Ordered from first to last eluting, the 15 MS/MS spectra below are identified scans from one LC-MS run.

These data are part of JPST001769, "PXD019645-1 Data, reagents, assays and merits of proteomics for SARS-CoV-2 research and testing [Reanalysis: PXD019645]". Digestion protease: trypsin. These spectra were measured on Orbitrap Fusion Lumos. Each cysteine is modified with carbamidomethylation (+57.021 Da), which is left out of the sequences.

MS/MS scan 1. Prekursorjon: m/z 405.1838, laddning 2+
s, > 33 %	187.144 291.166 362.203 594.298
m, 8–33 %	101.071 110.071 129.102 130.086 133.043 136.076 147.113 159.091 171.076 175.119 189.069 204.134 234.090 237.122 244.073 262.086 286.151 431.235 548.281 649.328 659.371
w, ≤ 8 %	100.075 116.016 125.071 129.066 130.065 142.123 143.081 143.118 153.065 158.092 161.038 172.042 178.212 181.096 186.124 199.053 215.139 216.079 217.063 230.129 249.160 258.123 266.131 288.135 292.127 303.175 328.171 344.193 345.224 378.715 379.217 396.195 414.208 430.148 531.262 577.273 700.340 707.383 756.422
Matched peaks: 147.113: y1 +K, 204.134: y2 +G, 291.166: y3 +S, 362.203: y4 +A, 548.281: y5 +W, 649.328: y6 +T, 262.086: b2 +CT, 129.102: y1-H2O, 130.086: y1-NH3, 186.124: y2-H2O, 344.193: y4-H2O, 266.131: y5-NH3 2+, 244.073: b2-H2O, 133.043: a1, 234.090: a2, 159.091: immonium W
Assignment: CTWASGK (firm)
Elemental formula: C34H52N10O11S
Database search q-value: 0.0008

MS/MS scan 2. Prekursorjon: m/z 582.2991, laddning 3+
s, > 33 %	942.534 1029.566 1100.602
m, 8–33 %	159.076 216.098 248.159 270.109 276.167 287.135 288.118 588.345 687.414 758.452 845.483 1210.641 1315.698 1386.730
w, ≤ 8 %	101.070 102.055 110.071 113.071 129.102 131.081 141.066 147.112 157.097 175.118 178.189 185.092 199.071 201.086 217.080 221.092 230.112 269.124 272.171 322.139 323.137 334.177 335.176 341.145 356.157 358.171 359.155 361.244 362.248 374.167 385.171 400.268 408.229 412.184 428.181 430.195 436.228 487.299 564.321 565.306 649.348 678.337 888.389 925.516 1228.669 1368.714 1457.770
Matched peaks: 175.118: y1 +R, 272.171: y2 +P, 400.268: y3 +K, 487.299: y4 +S, 588.345: y5 +T, 687.414: y6 +V, 758.452: y7 +A, 845.483: y8 +S, 942.534: y9 +P, 1029.566: y10 +S, 1100.602: y11 +A, 1228.669: y12 +Q, 1315.698: y13 +S, 1386.730: y14 +A, 1457.770: y15 +A, 159.076: b2 +AS, 288.118: b3 +E, 359.155: b4 +A, 430.195: b5 +A, 925.516: y9-NH3, 1210.641: y12-H2O, 649.348: y13-H2O 2+, 1368.714: y14-H2O, 141.066: b2-H2O, 270.109: b3-H2O, 341.145: b4-H2O, 412.184: b5-H2O, 131.081: a2, 157.097: SP-CO internal, 185.092: SP internal, 199.071: SE-H2O internal, 201.086: EA internal, 216.098: SQ internal, 217.080: SE internal, 230.112: AAS internal, 269.124: ASQ-H2O internal, 287.135: ASQ internal, 358.171: AASQ internal, 374.167: SQAS internal, 101.070: immonium Q, 102.055: immonium E
Assignment: ASEAASQASPSAVTSKPR (firm)
Elemental formula: C71H121N23O28
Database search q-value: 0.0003

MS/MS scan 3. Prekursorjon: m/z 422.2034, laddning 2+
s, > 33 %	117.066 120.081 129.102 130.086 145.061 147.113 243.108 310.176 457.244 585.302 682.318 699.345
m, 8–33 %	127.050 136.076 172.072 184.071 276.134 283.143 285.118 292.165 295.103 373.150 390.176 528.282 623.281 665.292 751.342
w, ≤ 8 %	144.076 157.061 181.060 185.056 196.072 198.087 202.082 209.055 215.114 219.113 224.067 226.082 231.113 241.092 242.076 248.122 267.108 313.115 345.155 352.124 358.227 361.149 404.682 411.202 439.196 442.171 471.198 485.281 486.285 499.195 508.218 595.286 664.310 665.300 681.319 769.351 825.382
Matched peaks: 147.113: y1 +K, 310.176: y2 +Y, 457.244: y3 +F, 528.282: y4 +A, 585.302: y5 +G, 699.345: y6 +N, 145.061: b2 +GS, 129.102: y1-H2O, 130.086: y1-NH3, 292.165: y2-H2O, 682.318: y6-NH3, 769.351: y7-NH3, 127.050: b2-H2O, 241.092: b3-H2O, 242.076: b3-NH3, 117.066: a2, 144.076: NG-CO internal, 172.072: NG internal, 184.071: SN-H2O internal, 202.082: SN internal, 219.113: AF internal, 243.108: NGA internal, 276.134: GAF internal, 390.176: NGAF internal, 439.196: GAFY internal, 120.081: immonium F, 136.076: immonium Y
Assignment: GSNGAFYK (firm)
Elemental formula: C38H54N10O12
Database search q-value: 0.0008

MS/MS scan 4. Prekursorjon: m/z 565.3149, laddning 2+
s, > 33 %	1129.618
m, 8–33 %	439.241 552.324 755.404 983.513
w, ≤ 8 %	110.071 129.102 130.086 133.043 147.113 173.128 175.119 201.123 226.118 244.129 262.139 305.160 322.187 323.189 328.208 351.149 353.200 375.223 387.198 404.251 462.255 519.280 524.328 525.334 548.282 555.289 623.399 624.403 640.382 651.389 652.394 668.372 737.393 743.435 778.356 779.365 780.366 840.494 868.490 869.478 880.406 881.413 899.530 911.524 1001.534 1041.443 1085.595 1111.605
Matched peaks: 147.113: y1 +K, 262.139: y2 +D, 375.223: y3 +L, 462.255: y4 +S, 743.435: y7 +PAL, 899.530: y8 +R, 387.198: b3 +TER, 555.289: b5 +PA, 668.372: b6 +L, 755.404: b7 +S, 868.490: b8 +L, 983.513: b9 +D, 129.102: y1-H2O, 130.086: y1-NH3, 244.129: y2-H2O, 737.393: b7-H2O, 840.494: a8, 1129.618: prec
Assignment: TERPALSLDK (firm)
Elemental formula: C48H84N14O17
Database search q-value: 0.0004

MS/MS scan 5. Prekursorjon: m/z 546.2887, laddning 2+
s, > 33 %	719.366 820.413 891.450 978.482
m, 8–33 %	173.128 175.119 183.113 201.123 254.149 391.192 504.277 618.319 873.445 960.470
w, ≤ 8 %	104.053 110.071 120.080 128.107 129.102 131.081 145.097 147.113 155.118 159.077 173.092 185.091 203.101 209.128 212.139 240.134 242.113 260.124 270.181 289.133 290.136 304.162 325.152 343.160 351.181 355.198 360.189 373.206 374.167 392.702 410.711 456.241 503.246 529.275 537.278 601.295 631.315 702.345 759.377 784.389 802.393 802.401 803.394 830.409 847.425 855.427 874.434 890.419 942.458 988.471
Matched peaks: 175.119: y1 +R, 304.162: y2 +E, 391.192: y3 +S, 504.277: y4 +L, 618.319: y5 +N, 719.366: y6 +T, 360.189: y6 2+, 820.413: y7 +T, 410.711: y7 2+, 891.450: y8 +A, 978.482: y9 +S, 201.123: b2 +IS, 373.206: b4 +AT, 374.167: y3-NH3, 601.295: y5-NH3, 702.345: y6-NH3, 351.181: y6-H2O 2+, 802.401: y7-H2O, 803.394: y7-NH3, 873.445: y8-H2O, 960.470: y9-H2O, 183.113: b2-H2O, 254.149: b3-H2O, 355.198: b4-H2O, 456.241: b5-H2O, 173.128: a2, 537.278: prec-H2O 2+, 131.081: SA-CO internal, 145.097: AT-CO internal, 159.077: SA internal, 173.092: AT internal, 185.091: TT-H2O internal, 203.101: TT internal, 242.113: SAT-H2O internal, 260.124: SAT internal
Assignment: ISATTNLSER (firm)
Elemental formula: C44H78N14O18
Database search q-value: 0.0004

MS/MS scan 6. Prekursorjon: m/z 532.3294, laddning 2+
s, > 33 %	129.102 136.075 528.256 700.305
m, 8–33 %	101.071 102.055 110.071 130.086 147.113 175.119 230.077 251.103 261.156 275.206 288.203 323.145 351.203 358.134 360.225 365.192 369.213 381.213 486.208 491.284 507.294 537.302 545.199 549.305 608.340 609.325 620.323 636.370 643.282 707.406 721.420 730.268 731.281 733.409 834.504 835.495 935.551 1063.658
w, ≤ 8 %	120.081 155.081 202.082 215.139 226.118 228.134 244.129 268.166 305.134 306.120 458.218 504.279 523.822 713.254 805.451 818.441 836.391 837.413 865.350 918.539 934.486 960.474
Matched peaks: 147.113: y1 +K, 261.156: y2 +N, 360.225: y3 +V, 507.294: y4 +F, 608.340: y5 +T, 721.420: y6 +I, 834.504: y7 +L, 935.551: y8 +T, 129.102: y1-H2O, 130.086: y1-NH3, 244.129: y2-NH3, 918.539: y8-NH3, 523.822: prec-NH3 2+, 120.081: immonium F
Assignment: KTLITFVNK (firm)
Elemental formula: C50H86N12O13
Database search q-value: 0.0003

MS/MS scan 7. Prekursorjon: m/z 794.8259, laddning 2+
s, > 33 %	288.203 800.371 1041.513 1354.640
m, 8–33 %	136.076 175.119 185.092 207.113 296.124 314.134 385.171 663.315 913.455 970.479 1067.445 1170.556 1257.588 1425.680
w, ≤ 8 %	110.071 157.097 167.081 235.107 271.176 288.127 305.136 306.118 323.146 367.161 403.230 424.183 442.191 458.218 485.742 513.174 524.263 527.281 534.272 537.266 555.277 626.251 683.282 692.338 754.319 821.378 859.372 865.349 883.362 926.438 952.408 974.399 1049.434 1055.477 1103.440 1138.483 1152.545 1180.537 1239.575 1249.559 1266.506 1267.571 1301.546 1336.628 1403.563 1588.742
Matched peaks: 175.119: y1 +R, 524.263: y3 +YW, 859.372: y6 +YGD, 974.399: y7 +D, 1103.440: y8 +E, 1266.506: y9 +Y, 1403.563: y10 +H, 323.146: b3 +ANH, 305.136: b3-H2O, 306.118: b3-NH3, 110.071: immonium H, 136.076: immonium Y
Assignment: ANHYEDYGDYWR (good)
Elemental formula: C72H89N19O23
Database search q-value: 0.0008

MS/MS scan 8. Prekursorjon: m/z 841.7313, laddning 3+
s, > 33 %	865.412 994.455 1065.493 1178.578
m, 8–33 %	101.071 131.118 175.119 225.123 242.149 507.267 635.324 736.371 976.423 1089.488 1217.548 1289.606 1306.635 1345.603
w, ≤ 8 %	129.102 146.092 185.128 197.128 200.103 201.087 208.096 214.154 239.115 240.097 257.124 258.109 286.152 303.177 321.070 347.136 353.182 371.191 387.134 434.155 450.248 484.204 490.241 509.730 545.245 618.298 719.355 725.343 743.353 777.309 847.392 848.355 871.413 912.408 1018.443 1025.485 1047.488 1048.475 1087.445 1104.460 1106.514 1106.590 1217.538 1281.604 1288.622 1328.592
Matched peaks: 175.119: y1 +R, 303.177: y2 +Q, 450.248: y3 +F, 507.267: y4 +G, 635.324: y5 +Q, 736.371: y6 +T, 865.412: y7 +E, 994.455: y8 +E, 1065.493: y9 +A, 1178.578: y10 +L, 1306.635: y11 +Q, 242.149: b2 +LQ, 371.191: b3 +E, 743.353: b6 +DKE, 871.413: b7 +Q, 1018.443: b8 +M[+15.9949], 509.730: b8 2+, 1089.488: b9 +A, 545.245: b9 2+, 1217.548: b10 +Q, 1345.603: b11 +Q, 286.152: y2-NH3, 490.241: y4-NH3, 618.298: y5-NH3, 1047.488: y9-H2O, 1048.475: y9-NH3, 1288.622: y11-H2O, 1289.606: y11-NH3, 225.123: b2-NH3, 353.182: b3-H2O, 725.343: b6-H2O, 1025.485: b9-CH4SO, 1281.604: b11-CH4SO, 214.154: a2, 185.128: LA internal, 200.103: AQ internal, 201.087: AE internal, 240.097: QE-H2O internal, 257.124: QQ internal, 258.109: QE internal, 347.136: QM[+15.9949]A internal, 101.071: immonium Q
Assignment: LQEDKEQM[+15.9949]AQQLAEETQGFQR (firm)
Elemental formula: C104H167N31O40S
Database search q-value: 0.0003

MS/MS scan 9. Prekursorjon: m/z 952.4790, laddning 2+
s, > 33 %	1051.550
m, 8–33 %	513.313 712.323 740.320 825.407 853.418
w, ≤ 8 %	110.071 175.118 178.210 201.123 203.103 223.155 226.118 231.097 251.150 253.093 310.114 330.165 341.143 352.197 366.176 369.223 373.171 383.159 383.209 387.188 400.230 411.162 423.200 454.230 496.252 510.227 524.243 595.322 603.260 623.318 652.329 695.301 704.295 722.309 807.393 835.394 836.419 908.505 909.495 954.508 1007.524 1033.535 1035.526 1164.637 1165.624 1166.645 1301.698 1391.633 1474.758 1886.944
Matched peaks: 175.118: y1 +R, 400.230: y3 +PQ, 513.313: y4 +L, 954.508: y8, 1051.550: y9 +P, 1164.637: y10 +I, 1301.698: y11 +H, 231.097: b2 +TE, 330.165: b3 +V, 603.260: b6 +TGD, 740.320: b7 +H, 1391.633: b13, 836.419: y7-NH3, 1033.535: y9-H2O, 722.309: b7-H2O, 835.394: b8-H2O, 203.103: a2, 712.323: a7, 201.123: VT internal, 223.155: HI-CO internal, 226.118: PQ internal, 251.150: HI internal, 253.093: DH internal, 310.114: GDH internal, 341.143: PQD internal, 366.176: DHI internal, 373.171: VTGD internal, 387.188: EVTG internal, 411.162: TGDH internal, 423.200: GDHI internal, 454.230: PQDL internal, 652.329: PTPQDL internal, 110.071: immonium H
Assignment: TEVTGDHIPTPQDLPQR (firm)
Elemental formula: C81H130N24O29
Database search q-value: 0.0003

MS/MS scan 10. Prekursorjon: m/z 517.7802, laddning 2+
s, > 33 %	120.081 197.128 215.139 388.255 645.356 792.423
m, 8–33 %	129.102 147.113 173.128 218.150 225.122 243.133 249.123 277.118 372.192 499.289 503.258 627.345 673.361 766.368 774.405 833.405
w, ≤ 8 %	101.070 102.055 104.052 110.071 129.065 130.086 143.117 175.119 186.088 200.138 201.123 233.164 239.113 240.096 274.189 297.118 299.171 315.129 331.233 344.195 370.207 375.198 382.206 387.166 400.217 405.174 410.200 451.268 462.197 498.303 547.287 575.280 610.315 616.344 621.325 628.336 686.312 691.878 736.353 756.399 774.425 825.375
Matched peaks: 147.113: y1 +K, 218.150: y2 +A, 331.233: y3 +L, 388.255: y4 +G, 645.356: y6 +EQ, 792.423: y7 +F, 243.133: b2 +EL, 129.102: y1-H2O, 130.086: y1-NH3, 200.138: y2-H2O, 201.123: y2-NH3, 499.289: y5-NH3, 627.345: y6-H2O, 225.122: b2-H2O, 372.192: b3-H2O, 686.312: b6-H2O, 102.055: a1, 215.139: a2, 186.088: QG internal, 249.123: FE-CO internal, 277.118: FE internal, 297.118: EQG-H2O internal, 299.171: QGL internal, 315.129: EQG internal, 370.207: QGLA internal, 387.166: FEQ-H2O internal, 405.174: FEQ internal, 462.197: FEQG internal, 101.070: immonium Q, 120.081: immonium F
Assignment: ELFEQGLAK (firm)
Elemental formula: C47H75N11O15
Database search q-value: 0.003

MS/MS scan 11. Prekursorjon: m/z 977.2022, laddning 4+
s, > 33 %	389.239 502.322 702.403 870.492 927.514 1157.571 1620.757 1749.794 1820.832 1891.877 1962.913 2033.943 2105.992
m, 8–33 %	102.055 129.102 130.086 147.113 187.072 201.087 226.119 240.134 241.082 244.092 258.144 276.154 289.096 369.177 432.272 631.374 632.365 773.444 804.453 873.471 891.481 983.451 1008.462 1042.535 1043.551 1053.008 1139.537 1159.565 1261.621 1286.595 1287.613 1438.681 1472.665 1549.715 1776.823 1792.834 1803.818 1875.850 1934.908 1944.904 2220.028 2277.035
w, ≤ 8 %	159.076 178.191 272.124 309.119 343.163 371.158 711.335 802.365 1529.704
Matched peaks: 147.113: y1 +K, 276.154: y2 +E, 389.239: y3 +L, 502.322: y4 +L, 631.374: y5 +E, 702.403: y6 +A, 773.444: y7 +A, 870.492: y8 +P, 927.514: y9 +G, 1042.535: y10 +D, 1157.571: y11 +D, 1286.595: y12 +E, 1472.665: y14 +GE, 1529.704: y15 +G, 432.272: b3 +FKR, 804.453: b6 +PQF, 891.481: b7 +S, 1261.621: b11, 711.335: b12 2+ +C, 1549.715: b13 +Q, 1620.757: b14 +A, 1749.794: b15 +E, 1820.832: b16 +A, 1891.877: b17 +A, 1962.913: b18 +A, 2033.943: b19 +A, 1053.008: b20 2+ +A, 129.102: y1-H2O, 130.086: y1-NH3, 258.144: y2-H2O, 1139.537: y11-H2O, 873.471: b7-H2O, 802.365: b14-NH3 2+, 1803.818: b16-NH3, 1944.904: b18-H2O, 1008.462: b19-H2O 2+, 1792.834: a16, 1934.908: a18, 159.076: TG internal, 187.072: GE internal, 201.087: AE internal, 226.119: PQ internal, 240.134: PAA internal, 244.092: GGE internal, 272.124: AEA internal, 289.096: CQ internal, 343.163: SPTG internal, 369.177: PAAE internal, 371.158: PTGD internal, 102.055: immonium E
Assignment: FKRPQFSPTGDCQAEAAAAANGTGGEEDDGPAAELLEK (firm)
Elemental formula: C164H253N47O62S
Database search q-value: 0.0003

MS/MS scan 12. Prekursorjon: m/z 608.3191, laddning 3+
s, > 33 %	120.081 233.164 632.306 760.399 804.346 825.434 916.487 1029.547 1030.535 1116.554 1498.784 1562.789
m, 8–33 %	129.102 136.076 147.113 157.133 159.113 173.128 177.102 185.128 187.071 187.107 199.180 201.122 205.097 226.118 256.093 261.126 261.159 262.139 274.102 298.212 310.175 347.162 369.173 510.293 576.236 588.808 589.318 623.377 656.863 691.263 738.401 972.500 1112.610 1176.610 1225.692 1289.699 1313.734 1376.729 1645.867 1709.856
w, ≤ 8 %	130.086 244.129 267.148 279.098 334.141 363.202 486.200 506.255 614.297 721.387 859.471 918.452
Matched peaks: 147.113: y1 +K, 262.139: y2 +D, 632.306: y5 +PCI, 760.399: y6 +K, 859.471: y7 +V, 916.487: y8 +G, 1176.610: y10 +M[+15.9949]I, 588.808: y10 2+, 1289.699: y11 +I, 1376.729: y12 +S, 1562.789: y14 +GE, 1709.856: y15 +F, 261.159: b2 +IF, 129.102: y1-H2O, 130.086: y1-NH3, 244.129: y2-H2O, 614.297: y5-H2O, 1112.610: y10-CH4SO, 1225.692: y11-CH4SO, 1498.784: y14-CH4SO, 1645.867: y15-CH4SO, 233.164: a2, 173.128: SI-CO internal, 177.102: FG-CO internal, 187.071: GE internal, 201.122: SI internal, 205.097: FG internal, 256.093: GES-H2O internal, 261.126: IM[+15.9949] internal, 274.102: GES internal, 334.141: FGE internal, 486.200: PCID internal, 120.081: immonium F
Assignment: IFGESIM[+15.9949]IGVKPCIDK (firm)
Elemental formula: C81H135N19O24S2
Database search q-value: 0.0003

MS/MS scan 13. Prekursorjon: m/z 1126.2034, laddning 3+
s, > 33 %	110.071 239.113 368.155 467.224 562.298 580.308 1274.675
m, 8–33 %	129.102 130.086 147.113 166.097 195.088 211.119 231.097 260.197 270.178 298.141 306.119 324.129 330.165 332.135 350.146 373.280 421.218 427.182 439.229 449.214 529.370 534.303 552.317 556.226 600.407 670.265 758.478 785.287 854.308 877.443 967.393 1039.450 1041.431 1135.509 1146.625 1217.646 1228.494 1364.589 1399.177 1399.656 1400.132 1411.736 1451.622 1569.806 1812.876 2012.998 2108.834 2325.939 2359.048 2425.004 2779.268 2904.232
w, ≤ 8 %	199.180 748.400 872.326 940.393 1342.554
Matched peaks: 147.113: y1 +K, 260.197: y2 +I, 373.280: y3 +L, 529.370: y5 +GV, 600.407: y6 +A, 758.478: y8 +SA, 1146.625: y12, 1217.646: y13 +A, 1274.675: y14 +G, 1411.736: y15 +H, 1569.806: y17 +GT, 1812.876: y20 +GAD, 2012.998: y22 +SL, 239.113: b2 +HT, 368.155: b3 +E, 467.224: b4 +V, 580.308: b5 +L, 748.400: b7 +PA, 877.443: b8 +E, 439.229: b8 2+, 1135.509: b10 +EE, 1364.589: b12 +ND, 1451.622: b13 +S, 2359.048: b24, 129.102: y1-H2O, 130.086: y1-NH3, 2779.268: y29-H2O, 350.146: b3-H2O, 449.214: b4-H2O, 562.298: b5-H2O, 211.119: a2, 552.317: a5, 195.088: HG internal, 231.097: TE internal, 270.178: GVL internal, 298.141: PAE internal, 330.165: TEV internal, 427.182: PAEE internal, 556.226: PAEEE internal, 670.265: PAEEEN internal, 110.071: immonium H
Assignment: HTEVLPAEEENDSLGADGTHGAGAMESAAGVLIK (firm)
Elemental formula: C141H226N40O54S
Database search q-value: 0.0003

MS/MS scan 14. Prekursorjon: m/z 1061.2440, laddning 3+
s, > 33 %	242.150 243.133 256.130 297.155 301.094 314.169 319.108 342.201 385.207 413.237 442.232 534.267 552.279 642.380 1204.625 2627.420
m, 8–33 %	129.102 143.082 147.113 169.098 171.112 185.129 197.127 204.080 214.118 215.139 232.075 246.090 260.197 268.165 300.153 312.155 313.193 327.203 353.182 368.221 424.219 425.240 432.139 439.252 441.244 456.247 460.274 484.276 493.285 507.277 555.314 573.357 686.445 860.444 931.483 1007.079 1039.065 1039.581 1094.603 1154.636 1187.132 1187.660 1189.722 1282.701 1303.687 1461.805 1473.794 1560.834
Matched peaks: 147.113: y1 +K, 260.197: y2 +L, 460.274: y4 +AE, 573.357: y5 +L, 686.445: y6 +L, 1461.805: y13, 2627.420: y25, 243.133: b2 +LE, 342.201: b3 +V, 413.237: b4 +A, 484.276: b5 +A, 555.314: b6 +A, 129.102: y1-H2O, 215.139: a2, 214.118: AAA internal, 242.150: VAA internal, 256.130: PGT internal, 268.165: PVA internal, 297.155: PAQ internal, 300.153: EVA internal, 314.169: LAE internal, 353.182: PGTP internal, 424.219: PGTPA internal, 552.279: PGTPAQ internal
Assignment: LEVAAAPGTPAQPVAM[+15.9949]SLSADKFQVLLAELK (good)
Elemental formula: C143H237N35O44S
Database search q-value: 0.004

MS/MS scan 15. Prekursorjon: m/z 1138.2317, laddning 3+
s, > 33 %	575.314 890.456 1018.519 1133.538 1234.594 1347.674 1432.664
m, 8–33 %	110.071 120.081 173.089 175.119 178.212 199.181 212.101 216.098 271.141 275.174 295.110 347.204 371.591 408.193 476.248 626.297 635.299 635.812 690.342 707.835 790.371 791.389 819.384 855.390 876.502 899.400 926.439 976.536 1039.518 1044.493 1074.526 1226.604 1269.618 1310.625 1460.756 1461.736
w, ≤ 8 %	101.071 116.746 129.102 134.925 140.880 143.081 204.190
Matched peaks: 175.119: y1 +R, 347.204: y3 +AT, 476.248: y4 +E, 575.314: y5 +V, 690.342: y6 +D, 791.389: y7 +T, 890.456: y8 +V, 1018.519: y10 +GA, 1133.538: y11 +D, 1234.594: y12 +T, 1347.674: y13 +L, 1460.756: y14 +L, 635.299: b13 2+, 1432.664: b14 +Y, 790.371: b15 2+ +F, 1226.604: b23 2+, 626.297: b13-H2O 2+, 707.835: b14-H2O 2+, 143.081: AA internal, 216.098: SQ internal, 271.141: AAQ internal, 295.110: FM[+15.9949] internal, 408.193: FM[+15.9949]L internal, 101.071: immonium Q, 110.071: immonium H, 120.081: immonium F
Assignment: FAAQAAHQGTASQYFM[+15.9949]LLLLTDGAVTDVEATR (firm)
Elemental formula: C150H234N40O49S
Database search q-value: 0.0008